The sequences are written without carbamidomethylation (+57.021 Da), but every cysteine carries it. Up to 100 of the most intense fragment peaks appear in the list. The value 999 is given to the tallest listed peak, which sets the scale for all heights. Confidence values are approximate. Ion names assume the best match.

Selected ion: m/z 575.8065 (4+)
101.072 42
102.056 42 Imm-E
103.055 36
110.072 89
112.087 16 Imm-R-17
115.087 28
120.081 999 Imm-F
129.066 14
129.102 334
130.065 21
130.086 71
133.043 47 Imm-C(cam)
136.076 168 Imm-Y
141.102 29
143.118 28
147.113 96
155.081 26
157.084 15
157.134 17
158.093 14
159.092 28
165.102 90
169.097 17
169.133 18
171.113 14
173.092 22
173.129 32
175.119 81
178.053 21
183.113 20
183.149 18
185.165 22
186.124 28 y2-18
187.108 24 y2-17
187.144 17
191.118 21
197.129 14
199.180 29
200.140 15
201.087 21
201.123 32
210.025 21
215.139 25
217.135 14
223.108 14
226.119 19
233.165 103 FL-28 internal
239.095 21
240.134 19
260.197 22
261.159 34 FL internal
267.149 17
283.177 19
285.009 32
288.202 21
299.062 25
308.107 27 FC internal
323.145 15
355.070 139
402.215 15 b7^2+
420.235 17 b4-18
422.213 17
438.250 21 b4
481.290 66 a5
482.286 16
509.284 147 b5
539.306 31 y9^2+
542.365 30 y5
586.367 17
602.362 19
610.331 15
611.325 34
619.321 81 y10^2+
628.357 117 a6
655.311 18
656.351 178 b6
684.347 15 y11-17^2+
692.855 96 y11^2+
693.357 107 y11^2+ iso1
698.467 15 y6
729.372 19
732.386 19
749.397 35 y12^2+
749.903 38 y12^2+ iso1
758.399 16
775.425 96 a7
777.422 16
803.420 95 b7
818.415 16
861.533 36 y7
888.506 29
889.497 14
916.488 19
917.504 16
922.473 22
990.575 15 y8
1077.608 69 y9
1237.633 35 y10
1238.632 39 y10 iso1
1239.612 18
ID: RPPSAFFLFCSEYRPKIKG
ID confidence: 0.99
Calculated mass: 2299.1936 Da
Explained intensity: 57%
Cleavages seen: 11 of 18
Protein's organism: Homo sapiens
Order taken from the database: R1-S4, P15-G19

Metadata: Source species: Homo sapiens. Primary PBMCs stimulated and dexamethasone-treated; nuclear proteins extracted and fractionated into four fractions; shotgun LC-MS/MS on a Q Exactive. Sample conditions: material: peripheral blood mononuclear cells; treatment: inflammatory stimulation plus dexamethasone; extract: nuclear proteins; method: Q Exactive LC-MS/MS. Fragmentation = HCD.